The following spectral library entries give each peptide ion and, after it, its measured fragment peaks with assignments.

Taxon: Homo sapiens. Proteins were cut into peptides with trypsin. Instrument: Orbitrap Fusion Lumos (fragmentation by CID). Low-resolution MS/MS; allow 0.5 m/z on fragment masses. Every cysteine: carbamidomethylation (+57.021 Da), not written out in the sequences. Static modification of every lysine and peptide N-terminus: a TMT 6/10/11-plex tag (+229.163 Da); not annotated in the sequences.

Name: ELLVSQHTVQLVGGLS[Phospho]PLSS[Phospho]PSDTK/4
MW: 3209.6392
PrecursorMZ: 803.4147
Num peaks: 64
376.35 76 y1
388.98 182 y5(2+)
423.49 56
449.02 45
457.94 144
467.03 80 y7-H3PO4(2+)
472.49 51
477.33 149 y2
478.46 46 y2+i
515.72 47 y7(2+)
516.55 48
592.32 74 y3
602.31 49
619.14 59
620.77 145 y9(2+)
621.42 72
648.52 68
657.71 233
679.39 53 y4
683.57 70
686.03 88
695.46 208
704.61 119 y10(2+)
718.55 164
724.26 65
727.94 153
739.70 187 b11(2+)
741.42 142
745.76 280
747.36 83
750.22 999
751.73 63
754.73 304
757.12 38
759.63 63
761.07 40
765.67 51
770.29 149
784.24 48
789.35 491 y12(2+) or b12(2+)
817.94 155 y13(2+) or b13(2+)
835.57 42
846.38 136 b14(2+)
869.04 42
879.88 61
888.75 39
899.25 37
902.96 399 b15(2+)
907.28 49
913.28 37
914.35 136
915.67 83
928.29 53
937.47 500 b16-H3PO4(2+)
943.56 85 y6
946.30 126
1030.34 39 y7
1042.62 142
1091.65 420
1126.11 155
1160.28 98
1161.28 59
1169.54 136 b20-H3PO4(2+)
1170.69 40
Match probability: 85%
Other candidates: ELLVSQHTVQLVGGLS[Phospho]PLS[Phospho]SPSDTK (prob. 5%)